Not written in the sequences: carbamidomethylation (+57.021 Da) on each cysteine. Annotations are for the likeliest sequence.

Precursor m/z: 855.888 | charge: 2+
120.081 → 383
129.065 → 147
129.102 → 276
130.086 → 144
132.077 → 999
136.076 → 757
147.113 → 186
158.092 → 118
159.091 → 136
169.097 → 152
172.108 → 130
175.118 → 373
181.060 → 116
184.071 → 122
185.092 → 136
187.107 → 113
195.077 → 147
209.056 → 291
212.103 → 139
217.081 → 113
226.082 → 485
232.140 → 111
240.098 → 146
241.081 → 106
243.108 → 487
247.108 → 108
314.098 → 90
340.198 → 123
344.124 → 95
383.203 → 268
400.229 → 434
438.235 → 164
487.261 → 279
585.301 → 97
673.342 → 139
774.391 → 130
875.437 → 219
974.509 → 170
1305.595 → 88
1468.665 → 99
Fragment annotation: 175.118 is y1+ +R, 232.140 is y2+ +G, 400.229 is y4+ +PA, 487.261 is y5+ +S, 673.342 is y6+ +W, 774.391 is y7+ +T, 875.437 is y8+ +T, 974.509 is y9+ +V, 1305.595 is y12+ +DTD, 1468.665 is y13+ +Y, 243.108 is b2+ +NQ, 158.092 is y1-NH3+, 383.203 is y4-NH3+, 226.082 is b2-NH3+, 129.065 is internal AG, 169.097 is internal PA, 185.092 is internal SP, 217.081 is internal DT, 136.076 is Imm-Y, 159.091 is Imm-W
Putative peptide: NQYDTDVTTWSPAGR 0.99
Molecular formula: C73H107N21O27
Calculated mass: 1709.7645 Da
Share of listed intensity explained: 55%
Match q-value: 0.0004
Precursor neutral mass: 1709.761 Da
Order not shown by the fragments: N1-Q2, D4-D6, P12-A13

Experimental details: Protease used: trypsin. MS/MS fragmentation: HCD.